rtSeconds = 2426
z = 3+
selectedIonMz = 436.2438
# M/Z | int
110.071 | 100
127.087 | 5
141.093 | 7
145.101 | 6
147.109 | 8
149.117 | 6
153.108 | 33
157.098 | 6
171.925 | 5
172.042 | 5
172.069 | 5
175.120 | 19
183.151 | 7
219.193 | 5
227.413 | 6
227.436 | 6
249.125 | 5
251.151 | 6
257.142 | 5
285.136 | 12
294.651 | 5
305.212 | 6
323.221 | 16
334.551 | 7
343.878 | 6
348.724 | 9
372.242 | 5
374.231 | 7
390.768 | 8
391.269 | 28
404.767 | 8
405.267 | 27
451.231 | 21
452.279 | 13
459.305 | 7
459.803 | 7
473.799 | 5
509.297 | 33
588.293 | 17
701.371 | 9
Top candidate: [iTRAQ8plex]-FGPLHFER (99%)
Formula: C55[13C]7H91N16[15N]O14; Calculated mass: 1305.7137 Da; Error: -3.1 ppm; Backbone bonds with an ion: 6 of 7; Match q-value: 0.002; Neutral mass: 1305.710 Da; Order not fixed by the main ion series: F6-E7
Peak identities: {"110.071": "Imm-H", "175.120": "y1", "251.151": "internal LH", "257.142": "internal HF-CO", "285.136": "internal HF", "294.651": "y4 2+", "305.212": "tag ion", "451.231": "y3", "452.279": "b1", "509.297": "b2", "588.293": "y4", "701.371": "y5"}

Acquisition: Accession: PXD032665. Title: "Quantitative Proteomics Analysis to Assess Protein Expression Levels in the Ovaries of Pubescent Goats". The biological material was derived from Capra hircus. The sample: strain: Anhui white goat; material: ovary; itraq mix: prepubertal and pubertal ovaries. Protein cleavage by trypsin. Source instrument: Q Exactive HF.